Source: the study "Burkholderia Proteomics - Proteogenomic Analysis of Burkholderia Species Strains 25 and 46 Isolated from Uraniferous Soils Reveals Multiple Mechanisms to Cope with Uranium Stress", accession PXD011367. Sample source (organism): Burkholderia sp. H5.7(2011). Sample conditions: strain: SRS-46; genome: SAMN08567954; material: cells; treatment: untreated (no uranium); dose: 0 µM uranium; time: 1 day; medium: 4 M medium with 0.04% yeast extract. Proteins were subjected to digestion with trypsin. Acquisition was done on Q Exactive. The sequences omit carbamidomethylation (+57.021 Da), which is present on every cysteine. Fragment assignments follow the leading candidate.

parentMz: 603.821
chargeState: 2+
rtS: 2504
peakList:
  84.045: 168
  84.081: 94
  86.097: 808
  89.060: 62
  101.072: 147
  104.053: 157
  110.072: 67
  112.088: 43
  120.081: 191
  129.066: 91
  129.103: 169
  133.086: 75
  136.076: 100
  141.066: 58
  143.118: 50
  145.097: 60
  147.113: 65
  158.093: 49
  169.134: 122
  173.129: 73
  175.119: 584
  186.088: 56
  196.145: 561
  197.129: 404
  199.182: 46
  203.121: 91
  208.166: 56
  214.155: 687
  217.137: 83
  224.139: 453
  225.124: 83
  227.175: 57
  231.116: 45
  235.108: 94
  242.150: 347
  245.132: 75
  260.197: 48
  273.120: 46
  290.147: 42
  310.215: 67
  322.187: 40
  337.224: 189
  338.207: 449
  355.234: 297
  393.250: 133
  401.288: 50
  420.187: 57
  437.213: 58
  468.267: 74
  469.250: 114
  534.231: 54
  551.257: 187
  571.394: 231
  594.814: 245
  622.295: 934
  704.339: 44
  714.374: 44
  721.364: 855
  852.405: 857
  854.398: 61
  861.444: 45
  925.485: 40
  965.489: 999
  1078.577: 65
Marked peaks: y1 +R at 175.119, y2 +D at 290.147, y3 +F at 437.213, y4 +N at 551.257, y5 +A at 622.295, y6 +V at 721.364, y7 +M at 852.405, y8 +L at 965.489, y9 +L at 1078.577, b2 +QL at 242.150, b3 +L at 355.234, y1-NH3 at 158.093, y2-NH3 at 273.120, y3-NH3 at 420.187, y4-NH3 at 534.231, y6-NH3 at 704.339, b2-H2O at 224.139, b2-NH3 at 225.124, b3-H2O at 337.224, b3-NH3 at 338.207, b4-H2O at 468.267, b4-NH3 at 469.250, a1 at 101.072, a2 at 214.155, parent-H2O 2+ at 594.814, internal-AN at 186.088, internal-LL-CO at 199.182, internal-MV-CO at 203.121, internal-LM-CO at 217.137, internal-LL at 227.175, internal-MV at 231.116, internal-LM at 245.132, imm. Q-NH3 at 84.045, imm. L/I at 86.097, imm. M at 104.053, imm. R-NH3 at 112.088, imm. F at 120.081
Assignment: QLLMVANFDR 99%
PTMs: none | Calculated monoisotopic mass: 1205.6227 Da | Share of listed intensity explained: 77% | Cleavages seen: 9 of 9 | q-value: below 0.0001